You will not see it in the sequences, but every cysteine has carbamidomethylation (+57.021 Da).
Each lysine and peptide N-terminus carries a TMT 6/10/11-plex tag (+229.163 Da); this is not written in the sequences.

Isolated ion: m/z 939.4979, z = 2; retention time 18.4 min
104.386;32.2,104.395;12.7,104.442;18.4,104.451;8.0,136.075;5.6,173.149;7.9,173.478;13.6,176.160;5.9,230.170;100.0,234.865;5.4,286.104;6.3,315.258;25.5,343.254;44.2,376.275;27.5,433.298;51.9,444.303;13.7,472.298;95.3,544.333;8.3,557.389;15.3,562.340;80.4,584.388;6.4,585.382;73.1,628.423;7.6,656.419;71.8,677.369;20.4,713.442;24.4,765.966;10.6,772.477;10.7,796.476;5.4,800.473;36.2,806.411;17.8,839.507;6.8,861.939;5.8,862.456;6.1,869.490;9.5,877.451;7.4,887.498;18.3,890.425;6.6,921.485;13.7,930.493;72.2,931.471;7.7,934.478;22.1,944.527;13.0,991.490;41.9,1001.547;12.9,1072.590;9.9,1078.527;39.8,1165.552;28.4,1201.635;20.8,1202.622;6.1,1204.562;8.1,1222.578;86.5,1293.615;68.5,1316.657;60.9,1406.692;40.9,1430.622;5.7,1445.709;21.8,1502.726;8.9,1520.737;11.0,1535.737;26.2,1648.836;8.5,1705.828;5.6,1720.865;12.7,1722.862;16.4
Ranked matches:
* LELAGSSGGAEDEGK (0.99)
Modifications: only the fixed ones | Calculated mass: 1876.9784 Da | Error: +1.5 ppm | Bonds covered: 14 of 14 | Observed mass: 1876.981 Da | Order not fixed by the main ion series: none
Interpreted peaks:
230.170 cleaved tag
315.258 a1+
343.254 b1+
376.275 y1+
433.298 y2+
444.303 a2+
472.298 b2+
544.333 y3-H2O+
557.389 a3+
562.340 y3+
585.382 b3+
628.423 a4+
656.419 b4+
677.369 y4+
713.442 b5+
772.477 a6+
800.473 b6+
806.411 y5+
869.490 b7-H2O+
877.451 y6+
887.498 b7+
930.493 parent-H2O++
934.478 y7+
944.527 b8+
991.490 y8+
1001.547 b9+
1072.590 b10+
1078.527 y9+
1165.552 y10+
1201.635 b11+
1204.562 y11-H2O+
1222.578 y11+
1293.615 y12+
1316.657 b12+
1406.692 y13+
1445.709 b13+
1502.726 b14+
1535.737 y14+

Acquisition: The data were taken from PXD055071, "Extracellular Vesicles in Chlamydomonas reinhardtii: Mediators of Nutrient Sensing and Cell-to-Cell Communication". Source species: Chlamydomonas reinhardtii. Experimental condition: material: extracellular vesicles from culture medium. Enzyme used for proteolysis: trypsin. Setup: Orbitrap Fusion, HCD.